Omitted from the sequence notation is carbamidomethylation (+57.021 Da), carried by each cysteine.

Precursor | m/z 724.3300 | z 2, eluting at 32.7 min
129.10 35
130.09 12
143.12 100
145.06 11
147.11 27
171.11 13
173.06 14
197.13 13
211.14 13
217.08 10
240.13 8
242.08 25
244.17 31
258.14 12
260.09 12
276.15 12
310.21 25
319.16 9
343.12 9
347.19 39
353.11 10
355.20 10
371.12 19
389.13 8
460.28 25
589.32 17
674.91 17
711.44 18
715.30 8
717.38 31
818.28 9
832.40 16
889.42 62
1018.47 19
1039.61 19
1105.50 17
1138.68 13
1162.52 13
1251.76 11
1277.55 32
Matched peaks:
* 143.12 = a2
* 889.42 = y9
* 347.19 = y3
* 129.10 = y1-H2O
* 1277.55 = y13
* 717.38 = y7
* 147.11 = y1
* 242.08 = internal N(+0.98)GS-H2O
* 460.28 = y4
* 1018.47 = y10
* 589.32 = y5
* 1105.50 = y11
* 832.40 = y8
* 173.06 = internal N(+0.98)G
* 171.11 = b2
* 1162.52 = y12
* 260.09 = internal N(+0.98)GS
* 276.15 = y2
* 258.14 = a3
* 130.09 = y1-NH3
* 145.06 = internal GS
* 217.08 = internal SE
* 389.13 = internal N(+0.98)GSE
Putative peptide: GIN(+0.98)GSEGDGAEIAEK
Estimated confidence: 99%
Mods: deamidation on N3
Calculated monoisotopic mass: 1446.6474 Da
Error: -1.4 ppm
Backbone bonds with an ion: 12 of 14
Species: Homo sapiens
Measured neutral mass: 1446.645 Da
Likely co-fragmented peptide: VPLVAEKPLKEPK/2 at m/z 724.45, with b2 197.13, y2 244.17, b3 310.21, y6 711.44, y9 1039.61, y10 1138.68, y11 1251.76

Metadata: Taxonomy: Homo sapiens. Experimental condition: clinical group: histologically normal; time: adult; material: testis; extract: basic reversed-phase peptide fractionation; method: basic reversed-phase fractionation, LTQ Orbitrap Elite; fraction: 08. Protease: trypsin. How were the ions fragmented? By HCD.